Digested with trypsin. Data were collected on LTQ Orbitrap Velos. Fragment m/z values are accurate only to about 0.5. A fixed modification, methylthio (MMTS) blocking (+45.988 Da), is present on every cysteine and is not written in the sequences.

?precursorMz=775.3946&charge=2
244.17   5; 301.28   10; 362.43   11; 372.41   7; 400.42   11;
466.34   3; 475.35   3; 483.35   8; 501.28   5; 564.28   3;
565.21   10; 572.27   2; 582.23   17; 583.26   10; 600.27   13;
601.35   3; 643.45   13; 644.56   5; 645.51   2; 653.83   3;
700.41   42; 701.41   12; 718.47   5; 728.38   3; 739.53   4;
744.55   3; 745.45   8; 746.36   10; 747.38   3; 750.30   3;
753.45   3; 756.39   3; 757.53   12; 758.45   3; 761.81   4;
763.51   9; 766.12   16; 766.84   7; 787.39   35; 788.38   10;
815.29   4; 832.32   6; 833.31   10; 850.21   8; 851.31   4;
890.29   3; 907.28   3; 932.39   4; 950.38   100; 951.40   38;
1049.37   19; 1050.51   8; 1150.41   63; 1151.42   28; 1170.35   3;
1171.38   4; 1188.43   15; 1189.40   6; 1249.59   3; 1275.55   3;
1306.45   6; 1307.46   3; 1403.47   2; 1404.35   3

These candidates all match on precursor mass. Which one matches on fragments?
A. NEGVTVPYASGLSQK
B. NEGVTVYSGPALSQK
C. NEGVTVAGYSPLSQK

Choice B (NEGVTVYSGPALSQK).

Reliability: 0.99
Annotation:
b2	244.17
b3	301.28
y3	362.43
b4	400.42
y4	475.35
b5-H2O	483.35
b5	501.28
a6	572.27
b6-H2O	582.23
b6	600.27
b6 iso1	601.35
y6	643.45
y6 iso1	644.56
y13(2+)	653.83
y7	700.41
y7 iso1	701.41
y14(2+)	718.47
b7-H2O	745.45
b7-NH3	746.36
b7-NH3 iso1	747.38
b7	763.51
y8	787.39
y8 iso1	788.38
b8-H2O	832.32
b8-NH3	833.31
b8	850.21
b8 iso1	851.31
b9-NH3	890.29
b9	907.28
y9-H2O	932.39
y9	950.38
y9 iso1	951.40
y10	1049.37
y10 iso1	1050.51
y11	1150.41
y11 iso1	1151.42
b12	1188.43
b12 iso1	1189.40
y12	1249.59
b13	1275.55